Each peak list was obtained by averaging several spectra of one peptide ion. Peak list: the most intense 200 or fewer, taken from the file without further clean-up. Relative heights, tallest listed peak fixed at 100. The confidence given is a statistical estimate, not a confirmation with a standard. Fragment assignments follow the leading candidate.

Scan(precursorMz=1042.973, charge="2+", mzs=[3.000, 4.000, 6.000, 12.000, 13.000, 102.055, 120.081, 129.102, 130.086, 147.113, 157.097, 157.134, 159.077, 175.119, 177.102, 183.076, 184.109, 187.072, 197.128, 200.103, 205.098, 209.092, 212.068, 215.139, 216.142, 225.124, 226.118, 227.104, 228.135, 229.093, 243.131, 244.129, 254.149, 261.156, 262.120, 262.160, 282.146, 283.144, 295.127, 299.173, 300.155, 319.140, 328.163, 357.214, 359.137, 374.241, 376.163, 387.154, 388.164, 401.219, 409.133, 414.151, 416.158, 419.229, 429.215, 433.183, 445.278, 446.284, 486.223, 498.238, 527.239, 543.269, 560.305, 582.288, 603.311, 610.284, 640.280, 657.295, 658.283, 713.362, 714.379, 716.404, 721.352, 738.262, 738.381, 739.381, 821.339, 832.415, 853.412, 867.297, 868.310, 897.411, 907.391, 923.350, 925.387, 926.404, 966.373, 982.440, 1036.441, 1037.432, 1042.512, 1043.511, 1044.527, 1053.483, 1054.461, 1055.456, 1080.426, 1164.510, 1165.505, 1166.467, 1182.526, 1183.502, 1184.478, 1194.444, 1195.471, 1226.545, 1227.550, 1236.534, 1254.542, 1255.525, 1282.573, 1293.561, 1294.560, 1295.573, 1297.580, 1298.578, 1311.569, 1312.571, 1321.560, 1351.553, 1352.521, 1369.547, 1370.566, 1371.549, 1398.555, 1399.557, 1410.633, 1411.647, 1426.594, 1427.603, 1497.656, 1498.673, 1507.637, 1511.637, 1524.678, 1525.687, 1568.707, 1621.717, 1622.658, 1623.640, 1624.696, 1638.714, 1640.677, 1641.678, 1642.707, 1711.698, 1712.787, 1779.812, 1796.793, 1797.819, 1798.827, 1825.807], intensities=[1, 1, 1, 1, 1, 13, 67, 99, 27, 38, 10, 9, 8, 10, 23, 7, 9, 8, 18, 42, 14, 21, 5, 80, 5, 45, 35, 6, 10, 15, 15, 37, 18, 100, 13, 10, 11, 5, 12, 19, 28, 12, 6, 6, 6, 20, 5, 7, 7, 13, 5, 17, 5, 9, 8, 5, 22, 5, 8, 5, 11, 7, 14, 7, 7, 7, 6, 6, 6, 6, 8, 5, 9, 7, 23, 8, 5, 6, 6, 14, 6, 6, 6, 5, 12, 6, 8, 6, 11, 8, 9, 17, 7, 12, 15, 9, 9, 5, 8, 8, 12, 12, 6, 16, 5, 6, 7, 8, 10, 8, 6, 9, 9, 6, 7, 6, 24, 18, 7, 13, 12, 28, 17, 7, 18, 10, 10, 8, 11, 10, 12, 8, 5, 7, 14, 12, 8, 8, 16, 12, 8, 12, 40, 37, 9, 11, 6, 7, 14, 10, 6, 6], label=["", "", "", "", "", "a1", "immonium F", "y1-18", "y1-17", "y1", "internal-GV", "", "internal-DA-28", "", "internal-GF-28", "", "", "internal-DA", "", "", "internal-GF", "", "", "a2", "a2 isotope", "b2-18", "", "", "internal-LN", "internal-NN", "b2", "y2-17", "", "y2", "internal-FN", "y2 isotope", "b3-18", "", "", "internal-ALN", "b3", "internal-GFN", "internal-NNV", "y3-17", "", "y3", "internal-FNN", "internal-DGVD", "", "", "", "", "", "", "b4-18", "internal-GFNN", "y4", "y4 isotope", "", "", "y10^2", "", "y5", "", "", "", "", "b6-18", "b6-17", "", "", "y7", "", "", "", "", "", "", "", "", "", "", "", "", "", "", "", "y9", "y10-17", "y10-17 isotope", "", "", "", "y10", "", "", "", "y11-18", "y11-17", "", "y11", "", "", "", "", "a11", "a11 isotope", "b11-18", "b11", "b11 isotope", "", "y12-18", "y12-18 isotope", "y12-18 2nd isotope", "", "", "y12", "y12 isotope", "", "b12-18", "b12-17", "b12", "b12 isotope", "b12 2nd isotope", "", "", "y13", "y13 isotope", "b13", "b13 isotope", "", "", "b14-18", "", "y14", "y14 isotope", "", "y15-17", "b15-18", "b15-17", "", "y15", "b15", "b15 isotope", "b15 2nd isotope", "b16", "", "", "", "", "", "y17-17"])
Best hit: ELGFNNVEEAEDGVDALNK with a sodium ion in place of a proton (+21.982 Da); the site is not settled, probability 99%
Protein's organism: Escherichia coli

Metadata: The sample material stems from Escherichia coli. Fragmentation by HCD.